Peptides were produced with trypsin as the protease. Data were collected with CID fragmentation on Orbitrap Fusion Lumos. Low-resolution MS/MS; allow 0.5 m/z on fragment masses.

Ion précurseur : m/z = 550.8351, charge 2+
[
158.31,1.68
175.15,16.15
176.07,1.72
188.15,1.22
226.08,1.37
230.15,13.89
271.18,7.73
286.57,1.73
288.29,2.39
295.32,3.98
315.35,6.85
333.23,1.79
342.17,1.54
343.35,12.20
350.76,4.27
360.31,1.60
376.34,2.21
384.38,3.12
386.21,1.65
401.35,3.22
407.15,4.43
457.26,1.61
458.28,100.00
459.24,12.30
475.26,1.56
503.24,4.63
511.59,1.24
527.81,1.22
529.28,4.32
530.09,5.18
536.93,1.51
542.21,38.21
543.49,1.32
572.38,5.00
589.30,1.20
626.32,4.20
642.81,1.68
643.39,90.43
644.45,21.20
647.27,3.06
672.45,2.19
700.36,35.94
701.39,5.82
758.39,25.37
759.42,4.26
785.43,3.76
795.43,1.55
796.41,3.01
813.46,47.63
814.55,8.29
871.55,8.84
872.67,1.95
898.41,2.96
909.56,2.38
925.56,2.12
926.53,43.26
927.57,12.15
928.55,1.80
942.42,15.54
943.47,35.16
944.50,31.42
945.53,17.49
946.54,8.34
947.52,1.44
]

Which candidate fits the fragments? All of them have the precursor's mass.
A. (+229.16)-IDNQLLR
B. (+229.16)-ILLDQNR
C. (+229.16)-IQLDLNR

A: (+229.16)-IDNQLLR.

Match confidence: firm, 99%
Annotated peaks:
mz,ion
175.15,y1+
271.18,y2-NH3+
288.29,y2+
315.35,a1+
343.35,b1+
401.35,y3+
458.28,b2+
459.24,b2+ M+1
529.28,y4+
542.21,precursor-H2O++
572.38,b3+
626.32,y5-NH3+
643.39,y5+
644.45,y5+ M+1
672.45,a4+
700.36,b4+
701.39,b4+ M+1
758.39,y6+
759.42,y6+ M+1
785.43,a5+
796.41,b5-NH3+
813.46,b5+
814.55,b5+ M+1
909.56,b6-NH3+
926.53,b6+
927.57,b6+ M+1